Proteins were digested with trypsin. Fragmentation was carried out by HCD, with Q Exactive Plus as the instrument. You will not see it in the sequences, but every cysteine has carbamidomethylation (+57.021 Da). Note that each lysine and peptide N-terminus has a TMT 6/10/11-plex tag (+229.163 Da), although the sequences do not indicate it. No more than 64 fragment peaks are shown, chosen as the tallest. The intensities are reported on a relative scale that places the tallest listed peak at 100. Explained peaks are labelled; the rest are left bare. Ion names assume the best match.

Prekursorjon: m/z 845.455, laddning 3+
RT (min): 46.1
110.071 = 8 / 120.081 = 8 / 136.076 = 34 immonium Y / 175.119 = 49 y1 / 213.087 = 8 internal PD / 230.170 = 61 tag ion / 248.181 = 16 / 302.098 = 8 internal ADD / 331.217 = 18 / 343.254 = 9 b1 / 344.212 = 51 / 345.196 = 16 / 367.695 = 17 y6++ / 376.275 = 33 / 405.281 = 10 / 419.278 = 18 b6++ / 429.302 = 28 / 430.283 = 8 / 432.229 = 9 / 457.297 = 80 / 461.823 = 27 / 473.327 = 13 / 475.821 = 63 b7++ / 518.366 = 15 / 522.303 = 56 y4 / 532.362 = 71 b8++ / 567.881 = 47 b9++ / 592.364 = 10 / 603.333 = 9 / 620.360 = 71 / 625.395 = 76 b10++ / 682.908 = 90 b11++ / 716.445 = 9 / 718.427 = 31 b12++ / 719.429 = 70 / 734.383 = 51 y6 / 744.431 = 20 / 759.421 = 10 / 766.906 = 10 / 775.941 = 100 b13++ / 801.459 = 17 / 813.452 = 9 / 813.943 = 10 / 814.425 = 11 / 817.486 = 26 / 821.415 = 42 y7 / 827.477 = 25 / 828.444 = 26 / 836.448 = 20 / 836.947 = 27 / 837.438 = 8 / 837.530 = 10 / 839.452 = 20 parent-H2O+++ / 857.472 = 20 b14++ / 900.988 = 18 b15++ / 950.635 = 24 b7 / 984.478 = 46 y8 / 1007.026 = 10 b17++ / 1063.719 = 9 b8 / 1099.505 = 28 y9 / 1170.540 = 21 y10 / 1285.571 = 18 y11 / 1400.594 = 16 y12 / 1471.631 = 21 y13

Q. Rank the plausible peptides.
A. LRPGALIIADDADYSPDYLAR
Chance of being right: 0.99
Runners-up: nothing close

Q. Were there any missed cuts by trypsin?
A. Missed cleavages: none.

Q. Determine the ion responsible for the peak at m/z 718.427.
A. Assignment for m/z 718.427: b12++, i.e. the first 12 residues (LRPGALIIADDA), charge 2+.

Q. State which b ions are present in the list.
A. b1, b6, b7, b8, b9, b10, b11, b12, b13, b14, b15 and b17.